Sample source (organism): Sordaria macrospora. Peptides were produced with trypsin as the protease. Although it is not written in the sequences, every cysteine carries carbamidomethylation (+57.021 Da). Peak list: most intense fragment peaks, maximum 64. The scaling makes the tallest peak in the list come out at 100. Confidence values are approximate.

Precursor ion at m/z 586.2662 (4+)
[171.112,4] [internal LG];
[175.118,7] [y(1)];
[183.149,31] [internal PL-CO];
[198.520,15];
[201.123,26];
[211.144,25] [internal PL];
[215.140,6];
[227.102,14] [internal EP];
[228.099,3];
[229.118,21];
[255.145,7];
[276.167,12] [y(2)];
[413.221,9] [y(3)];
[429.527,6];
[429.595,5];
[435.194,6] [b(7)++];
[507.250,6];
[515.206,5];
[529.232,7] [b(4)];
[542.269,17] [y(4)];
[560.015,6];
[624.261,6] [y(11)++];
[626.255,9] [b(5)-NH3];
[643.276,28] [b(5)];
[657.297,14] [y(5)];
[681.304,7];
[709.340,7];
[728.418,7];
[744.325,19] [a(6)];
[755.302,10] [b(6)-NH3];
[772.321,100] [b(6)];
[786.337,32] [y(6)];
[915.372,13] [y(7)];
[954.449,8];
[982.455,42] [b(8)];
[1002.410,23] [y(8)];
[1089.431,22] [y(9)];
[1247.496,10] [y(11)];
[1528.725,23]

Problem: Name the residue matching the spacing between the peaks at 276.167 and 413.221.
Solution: Difference 137.054, in line with histidine (H) (residue mass 137.059).

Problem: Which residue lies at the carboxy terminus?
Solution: Arginine, R.

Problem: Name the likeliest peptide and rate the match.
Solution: QRDENEPLLGTSSEEDEHTR (prob. 95%)

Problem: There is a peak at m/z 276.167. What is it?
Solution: m/z 276.167 is due to y(2), that is, the last 2 residues (TR), charge 1+.

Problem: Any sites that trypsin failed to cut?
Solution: The sequence shows 1: after R2.

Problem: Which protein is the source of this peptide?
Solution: Uncharacterized protein (SMACR_03970, A0A8S8ZVY7), residues 222 to 241.